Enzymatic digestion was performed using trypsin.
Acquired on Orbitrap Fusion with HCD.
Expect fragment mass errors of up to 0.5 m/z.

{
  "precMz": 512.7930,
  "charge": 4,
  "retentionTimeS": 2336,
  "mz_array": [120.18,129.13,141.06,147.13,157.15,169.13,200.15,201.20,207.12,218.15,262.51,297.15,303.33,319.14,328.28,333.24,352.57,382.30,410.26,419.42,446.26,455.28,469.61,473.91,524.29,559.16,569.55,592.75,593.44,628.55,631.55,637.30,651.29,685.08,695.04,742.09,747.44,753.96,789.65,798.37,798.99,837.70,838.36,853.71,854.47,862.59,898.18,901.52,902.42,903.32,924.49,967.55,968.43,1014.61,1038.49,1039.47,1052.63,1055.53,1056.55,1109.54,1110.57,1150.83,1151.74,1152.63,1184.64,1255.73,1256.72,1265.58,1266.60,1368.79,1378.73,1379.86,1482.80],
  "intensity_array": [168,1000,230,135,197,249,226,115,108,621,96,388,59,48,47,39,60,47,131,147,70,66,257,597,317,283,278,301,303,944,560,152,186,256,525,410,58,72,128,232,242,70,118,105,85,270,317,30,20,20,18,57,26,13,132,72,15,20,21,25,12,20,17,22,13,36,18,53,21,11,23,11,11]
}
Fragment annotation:
- y1, 147.13
- y2, 218.15
- y3, 333.24
- y4, 446.26
- y9, 1055.53
- y9 3+, 352.57
- y10, 1184.64
- y10 2+, 592.75
- y11, 1255.73
- y11 2+, 628.55
- y11 3+, 419.42
- y12, 1368.79
- y12 2+, 685.08
- y13, 1482.80
- y13 2+, 742.09
- y14 2+, 798.37
- y15 2+, 862.59
- y16 2+, 898.18
- y17 3+, 631.55
- b2, 157.15
- y2-H2O, 200.15
- y14-H2O 2+, 789.65
- y15-H2O 2+, 853.71
- a4, 297.15
- a2 or y1-H2O, 129.13
- y11 isotope, 1256.72
Best candidate: GVPAQINIAEVRKPELDAK, 99%
Monoisotopic mass: 2047.1426 Da
Precursor mass error: +0.1 ppm
Intensity explained: 54%
Bond coverage: 13 of 18
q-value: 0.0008
Observed mass: 2047.143 Da
Cleavage: one end was not made by the enzyme